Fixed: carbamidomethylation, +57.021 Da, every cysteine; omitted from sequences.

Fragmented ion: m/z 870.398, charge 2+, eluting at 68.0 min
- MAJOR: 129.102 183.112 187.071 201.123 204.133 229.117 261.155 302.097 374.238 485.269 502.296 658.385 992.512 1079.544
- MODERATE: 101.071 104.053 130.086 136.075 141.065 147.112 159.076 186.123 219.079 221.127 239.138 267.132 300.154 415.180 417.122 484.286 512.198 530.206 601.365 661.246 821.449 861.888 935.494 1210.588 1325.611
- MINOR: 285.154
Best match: LDADDMSGNYGVQLGGK (prob. 99%)
Mods: none
Formula: C72H114N20O28S
Calculated mass: 1738.7832 Da
Bond coverage: 15 of 16
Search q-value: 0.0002
Organism: Brugia malayi
Residues whose order the peaks leave open: L1-D2
Fragment annotation: 147.112: y1; 204.133: y2; 261.155: y3; 374.238: y4; 502.296: y5; 601.365: y6; 658.385: y7; 821.449: y8; 935.494: y9; 992.512: y10; 1079.544: y11; 1210.588: y12; 1325.611: y13; 229.117: b2; 300.154: b3; 415.180: b4; 530.206: b5; 661.246: b6; 129.102: y1-H2O; 130.086: y1-NH3; 186.123: y2-H2O; 485.269: y5-NH3; 512.198: b5-H2O; 201.123: a2; 861.888: parent-NH3^2; 159.076: internal-DA-CO; 187.071: internal-DA; 219.079: internal-MS; 285.154: internal-GVQ; 302.097: internal-DAD; 417.122: internal-DADD; 101.071: Imm-Q; 104.053: Imm-M; 136.075: Imm-Y

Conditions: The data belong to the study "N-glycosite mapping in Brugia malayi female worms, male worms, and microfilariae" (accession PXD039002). The analysed material came from Brugia malayi. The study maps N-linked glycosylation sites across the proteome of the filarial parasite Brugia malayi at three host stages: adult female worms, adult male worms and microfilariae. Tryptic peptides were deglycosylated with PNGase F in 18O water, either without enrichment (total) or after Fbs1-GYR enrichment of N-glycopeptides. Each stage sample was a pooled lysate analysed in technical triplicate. Worm lysis in SDS/DTT, FASP trypsin digestion, optional Fbs1-GYR N-glycopeptide enrichment, PNGase F deglycosylation in 18O water; nanoLC C18 (Aurora 25 cm) 180 min gradient, Q Exactive, top-10 stepped-energy HCD, technical triplicates. The sample: material: microfilariae; time: microfilariae; treatment: PNGase F deglycosylation in 18O water; extract: total tryptic peptides (no enrichment). The proteins underwent trypsin digestion. Fragmentation was carried out by HCD, with Q Exactive as the instrument.